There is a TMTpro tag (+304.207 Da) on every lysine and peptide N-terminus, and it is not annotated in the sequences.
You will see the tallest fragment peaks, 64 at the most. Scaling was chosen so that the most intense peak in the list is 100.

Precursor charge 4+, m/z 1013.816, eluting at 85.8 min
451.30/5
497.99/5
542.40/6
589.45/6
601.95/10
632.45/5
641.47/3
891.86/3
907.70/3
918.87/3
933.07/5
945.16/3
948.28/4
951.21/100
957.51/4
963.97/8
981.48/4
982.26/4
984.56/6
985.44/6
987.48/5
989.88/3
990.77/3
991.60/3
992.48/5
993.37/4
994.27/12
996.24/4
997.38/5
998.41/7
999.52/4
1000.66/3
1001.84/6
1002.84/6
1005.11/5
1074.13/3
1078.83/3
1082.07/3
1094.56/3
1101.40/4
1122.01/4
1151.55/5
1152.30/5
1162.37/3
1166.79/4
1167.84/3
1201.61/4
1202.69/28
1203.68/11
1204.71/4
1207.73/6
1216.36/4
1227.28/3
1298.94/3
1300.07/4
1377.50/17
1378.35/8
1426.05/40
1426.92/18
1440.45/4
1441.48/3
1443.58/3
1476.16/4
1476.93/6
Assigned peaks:
y1 451.30
b4 589.45
b11^2 601.95
y25^3 951.21
b19-H2O^2 963.97
y8 1166.79
b11 1202.69
b11 iso1 1203.68
y24^2 1377.50
y25^2 1426.05
Best match: AAAAPAATTATPPPEGAPPQPGVHNLPVPTLFGTVK (prob. 90%)
Elemental formula: C173[13C]14H297N43[15N]4O52
Calculated mass: 4051.2392 Da
Share of listed intensity explained: 48%
Bond coverage: 5 of 35
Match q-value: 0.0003
Organism: Homo sapiens
Measured neutral mass: 4051.235 Da
Order not shown by the fragments: A1-A4, P5-T11, P13-V28, P29-V35

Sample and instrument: The specimen is from Homo sapiens. HEK293T cells were subjected to Torin1 treatment or withdrawal of single amino acids, and newly synthesized proteins were labelled with azidohomoalanine, enriched on streptavidin and quantified by TMTpro 16plex. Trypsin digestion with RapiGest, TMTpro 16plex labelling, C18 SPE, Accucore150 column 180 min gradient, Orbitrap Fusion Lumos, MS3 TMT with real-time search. Conditions of this sample: strain: HEK293T; material: cultured cells; extract: AHA-labelled newly synthesized proteins, streptavidin enrichment. Digestion of the proteins employed trypsin. Instrument: Orbitrap Fusion Lumos, CID. MS2 resolution: low (0.5 m/z tolerance).